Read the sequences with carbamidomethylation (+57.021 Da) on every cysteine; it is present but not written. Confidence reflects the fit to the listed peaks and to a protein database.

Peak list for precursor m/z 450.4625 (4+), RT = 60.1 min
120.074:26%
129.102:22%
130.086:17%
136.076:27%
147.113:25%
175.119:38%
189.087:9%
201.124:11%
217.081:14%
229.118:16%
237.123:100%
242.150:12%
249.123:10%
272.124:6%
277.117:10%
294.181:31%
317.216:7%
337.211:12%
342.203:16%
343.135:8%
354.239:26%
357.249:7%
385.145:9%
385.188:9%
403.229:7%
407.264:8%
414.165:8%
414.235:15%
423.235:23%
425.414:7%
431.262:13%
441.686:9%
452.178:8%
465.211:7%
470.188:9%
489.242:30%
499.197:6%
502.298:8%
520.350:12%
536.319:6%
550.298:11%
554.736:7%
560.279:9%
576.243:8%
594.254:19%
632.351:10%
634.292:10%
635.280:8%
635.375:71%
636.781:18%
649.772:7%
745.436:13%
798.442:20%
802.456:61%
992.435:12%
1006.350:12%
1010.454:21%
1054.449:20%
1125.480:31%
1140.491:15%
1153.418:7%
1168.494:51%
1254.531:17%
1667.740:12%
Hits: {"IQEGVFDINNEANGIK with a calcium ion in place of two protons (+37.947 Da) (unlocalised)": 0.90}
Fragment matches: 129.10 y1-H2O, 130.09 y1-NH3, 147.11 y1, 242.15 b2, 317.22 y3, 414.24 y4-NH3, 431.26 y4, 502.30 y5, 554.74 y10-NH3^2+, 636.78 y11^2+, 1054.45 b9, 1125.48 y10, 1168.49 b10, 1254.53 y11-H2O, 1667.74 y15-H2O

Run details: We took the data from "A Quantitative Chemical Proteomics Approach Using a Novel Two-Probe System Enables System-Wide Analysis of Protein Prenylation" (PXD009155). Species in the dataset: Homo sapiens and Mus musculus. Protease for the digest: trypsin. The instrument in this experiment was Q Exactive.